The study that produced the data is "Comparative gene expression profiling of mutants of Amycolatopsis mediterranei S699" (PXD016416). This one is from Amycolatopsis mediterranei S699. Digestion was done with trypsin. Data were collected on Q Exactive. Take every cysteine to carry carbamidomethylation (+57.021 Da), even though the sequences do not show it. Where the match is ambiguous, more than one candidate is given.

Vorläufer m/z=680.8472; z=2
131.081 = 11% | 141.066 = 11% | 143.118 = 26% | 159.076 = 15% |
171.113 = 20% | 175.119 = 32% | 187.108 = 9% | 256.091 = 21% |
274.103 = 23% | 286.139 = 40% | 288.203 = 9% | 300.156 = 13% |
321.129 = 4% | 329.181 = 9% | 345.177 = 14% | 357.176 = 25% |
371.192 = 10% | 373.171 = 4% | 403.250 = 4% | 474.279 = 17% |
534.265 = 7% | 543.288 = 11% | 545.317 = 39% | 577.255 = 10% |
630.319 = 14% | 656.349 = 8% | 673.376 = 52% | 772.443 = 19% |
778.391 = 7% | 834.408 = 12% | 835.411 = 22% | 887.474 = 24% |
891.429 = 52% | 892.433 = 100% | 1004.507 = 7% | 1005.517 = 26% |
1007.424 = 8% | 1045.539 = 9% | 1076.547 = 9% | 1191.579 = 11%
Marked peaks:
143.12 → a2+
171.11 → b2+
175.12 → y1+
286.14 → b3+
300.16 → int(DAL)
329.18 → a4+
357.18 → b4+
543.29 → y5+
630.32 → y6+
834.41 → y8+
891.43 → y9+
1004.51 → y10+
Top candidate: AVDALGGFSPAAER, probability 99%
Modifications: none
Chemical formula: C59H93N17O20
Intensity explained: 34%
Backbone bonds with an ion: 8 of 13
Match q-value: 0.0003
Taxon: Amycolatopsis mediterranei
Measured neutral mass: 1359.680 Da
Residues whose order the peaks leave open: A1-V2, G7-F8, P10-E13